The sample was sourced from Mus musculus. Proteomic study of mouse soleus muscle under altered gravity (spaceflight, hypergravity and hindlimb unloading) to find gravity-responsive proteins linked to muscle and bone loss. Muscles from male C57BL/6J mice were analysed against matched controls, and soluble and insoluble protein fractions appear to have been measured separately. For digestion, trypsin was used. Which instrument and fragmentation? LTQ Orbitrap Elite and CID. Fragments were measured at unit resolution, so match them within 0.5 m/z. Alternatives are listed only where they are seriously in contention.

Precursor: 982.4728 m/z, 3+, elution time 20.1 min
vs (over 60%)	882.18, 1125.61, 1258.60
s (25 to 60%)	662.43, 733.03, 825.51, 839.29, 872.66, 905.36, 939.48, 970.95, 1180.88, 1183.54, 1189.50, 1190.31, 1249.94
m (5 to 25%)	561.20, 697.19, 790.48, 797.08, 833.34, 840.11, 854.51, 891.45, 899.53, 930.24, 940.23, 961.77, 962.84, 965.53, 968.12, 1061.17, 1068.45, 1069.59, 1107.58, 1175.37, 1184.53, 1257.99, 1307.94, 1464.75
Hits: {"KPRPTRAEGSDVANAVLDGADC[Carbamidomethyl]IM[Oxidation]LSGE": "toss-up, 60%"}
Observed mass: 2944.397 Da
Fragment assignments:
- 790.48: b7-NH3
- 825.51: y7 or b16 2+
- 882.18: b17 2+
- 939.48: b18 2+
- 965.53: a9
- 968.12: b19 2+
- 1061.17: b21 2+
- 1068.45: y10
- 1069.59: y10 isotope
- 1183.54: y11
- 1184.53: y11 isotope